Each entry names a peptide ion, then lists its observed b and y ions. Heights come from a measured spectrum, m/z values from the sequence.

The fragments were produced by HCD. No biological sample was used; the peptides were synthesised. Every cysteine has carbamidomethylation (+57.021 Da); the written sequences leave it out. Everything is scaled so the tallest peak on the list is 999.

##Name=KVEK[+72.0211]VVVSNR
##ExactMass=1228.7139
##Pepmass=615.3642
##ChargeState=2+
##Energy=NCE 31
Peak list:
175.119 ; intensité 139 y(1)
228.171 ; intensité 184 b(2)
289.162 ; intensité 52 y(2)
337.203 ; intensité 1 y(6)++
357.213 ; intensité 139 b(3)
376.194 ; intensité 270 y(3)
378.237 ; intensité 1 b(6)++
437.261 ; intensité 22 y(7)++
471.287 ; intensité 1 b(8)++
475.262 ; intensité 360 y(4)
501.783 ; intensité 30 y(8)++
528.308 ; intensité 34 b(9)++
551.317 ; intensité 14 y(9)++
557.329 ; intensité 115 b(4)
574.331 ; intensité 619 y(5)
656.398 ; intensité 159 b(5)
673.399 ; intensité 523 y(6)
755.466 ; intensité 86 b(6)
854.535 ; intensité 56 b(7)
873.515 ; intensité 368 y(7)
941.567 ; intensité 13 b(8)
1002.558 ; intensité 999 y(8)
1055.609 ; intensité 22 b(9)
1101.626 ; intensité 469 y(9)
$$$$

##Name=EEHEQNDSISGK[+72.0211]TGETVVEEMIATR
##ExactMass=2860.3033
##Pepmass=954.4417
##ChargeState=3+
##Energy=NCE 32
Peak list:
175.119 ; intensité 539 y(1)
259.092 ; intensité 51 b(2)
347.204 ; intensité 451 y(3)
396.151 ; intensité 121 b(3)
460.288 ; intensité 70 y(4)
524.279 ; intensité 27 y(9)++
525.194 ; intensité 60 b(4)
591.328 ; intensité 251 y(5)
613.750 ; intensité 57 b(11)++
653.253 ; intensité 243 b(5)
718.359 ; intensité 16 y(13)++
720.371 ; intensité 220 y(6)
764.332 ; intensité 134 b(13)++
767.295 ; intensité 9 b(6)
818.417 ; intensité 33 y(14)++
849.413 ; intensité 558 y(7)
882.322 ; intensité 182 b(7)
907.887 ; intensité 62 b(16)++
946.985 ; intensité 26 y(17)++
948.482 ; intensité 999 y(8)
957.422 ; intensité 173 b(17)++
969.354 ; intensité 355 b(8)
990.501 ; intensité 132 y(18)++
1047.550 ; intensité 468 y(9)
1082.438 ; intensité 339 b(9)
1148.598 ; intensité 359 y(10)
1169.471 ; intensité 155 b(10)
1226.492 ; intensité 77 b(11)
1277.641 ; intensité 179 y(11)
1334.662 ; intensité 519 y(12)
1435.710 ; intensité 302 y(13)
1527.656 ; intensité 12 b(13)
1692.847 ; intensité 14 y(15)
1713.720 ; intensité 17 b(15)
$$$$

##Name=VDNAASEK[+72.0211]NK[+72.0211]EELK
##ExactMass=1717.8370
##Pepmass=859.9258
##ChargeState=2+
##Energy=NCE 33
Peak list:
147.113 ; intensité 141 y(1)
215.103 ; intensité 154 b(2)
260.197 ; intensité 125 y(2)
329.146 ; intensité 394 b(3)
389.239 ; intensité 85 y(3)
400.183 ; intensité 207 b(4)
444.209 ; intensité 57 b(8)++
471.220 ; intensité 71 b(5)
516.782 ; intensité 20 y(7)++
518.282 ; intensité 184 y(4)
558.252 ; intensité 31 b(6)
581.304 ; intensité 9 y(8)++
624.820 ; intensité 20 y(9)++
687.294 ; intensité 25 b(7)
718.398 ; intensité 183 y(5)
810.392 ; intensité 14 y(13)++
832.441 ; intensité 366 y(6)
887.411 ; intensité 12 b(8)
1032.557 ; intensité 374 y(7)
1161.600 ; intensité 268 y(8)
1248.632 ; intensité 999 y(9)
1319.669 ; intensité 586 y(10)
1390.706 ; intensité 134 y(11)
1504.749 ; intensité 24 y(12)
1619.776 ; intensité 25 y(13)
$$$$

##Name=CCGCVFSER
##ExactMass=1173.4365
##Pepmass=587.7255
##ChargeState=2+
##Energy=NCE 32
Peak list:
175.119 ; intensité 999 y(1)
304.162 ; intensité 60 y(2)
319.169 ; intensité 11 y(5)++
321.069 ; intensité 174 b(2)
378.090 ; intensité 163 b(3)
391.194 ; intensité 228 y(3)
399.184 ; intensité 20 y(6)++
507.710 ; intensité 95 y(8)++
538.121 ; intensité 17 b(4)
538.262 ; intensité 511 y(4)
637.330 ; intensité 326 y(5)
784.258 ; intensité 10 b(6)
797.361 ; intensité 161 y(6)
854.383 ; intensité 913 y(7)
1014.413 ; intensité 124 y(8)
$$$$

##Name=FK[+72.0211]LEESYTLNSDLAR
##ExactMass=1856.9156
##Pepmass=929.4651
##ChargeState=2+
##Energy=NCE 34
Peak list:
175.119 ; intensité 999 y(1)
348.192 ; intensité 243 b(2)
359.240 ; intensité 57 y(3)
461.276 ; intensité 75 b(3)
675.342 ; intensité 48 y(6)
889.474 ; intensité 102 y(8)
1052.537 ; intensité 81 y(9)
1139.569 ; intensité 168 y(10)
1268.612 ; intensité 178 y(11)
1397.654 ; intensité 200 y(12)
1510.738 ; intensité 270 y(13)
$$$$

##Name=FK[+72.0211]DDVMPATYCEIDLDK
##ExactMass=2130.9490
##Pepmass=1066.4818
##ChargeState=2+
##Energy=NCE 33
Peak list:
147.113 ; intensité 306 y(1)
262.140 ; intensité 139 y(2)
348.192 ; intensité 999 b(2)
375.224 ; intensité 163 y(3)
463.219 ; intensité 508 b(3)
490.251 ; intensité 380 y(4)
578.246 ; intensité 855 b(4)
603.335 ; intensité 189 y(5)
677.314 ; intensité 203 b(5)
732.377 ; intensité 236 y(6)
1156.519 ; intensité 123 y(9)
$$$$

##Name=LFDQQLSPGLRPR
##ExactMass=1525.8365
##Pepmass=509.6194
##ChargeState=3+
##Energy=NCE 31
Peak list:
175.119 ; intensité 57 y(1)
261.160 ; intensité 154 b(2)
272.172 ; intensité 71 y(2)
299.693 ; intensité 13 y(5)++
348.219 ; intensité 131 y(6)++
376.187 ; intensité 71 b(3)
391.735 ; intensité 227 y(7)++
428.273 ; intensité 11 y(3)
448.277 ; intensité 254 y(8)++
504.245 ; intensité 14 b(4)
512.307 ; intensité 232 y(9)++
541.357 ; intensité 8 y(4)
576.336 ; intensité 478 y(10)++
598.378 ; intensité 8 y(5)
628.343 ; intensité 1 b(11)++
632.304 ; intensité 20 b(5)
633.849 ; intensité 999 y(11)++
695.431 ; intensité 78 y(6)
707.383 ; intensité 390 y(12)++
745.388 ; intensité 1 b(6)
782.463 ; intensité 53 y(7)
895.547 ; intensité 23 y(8)
1023.606 ; intensité 7 y(9)
$$$$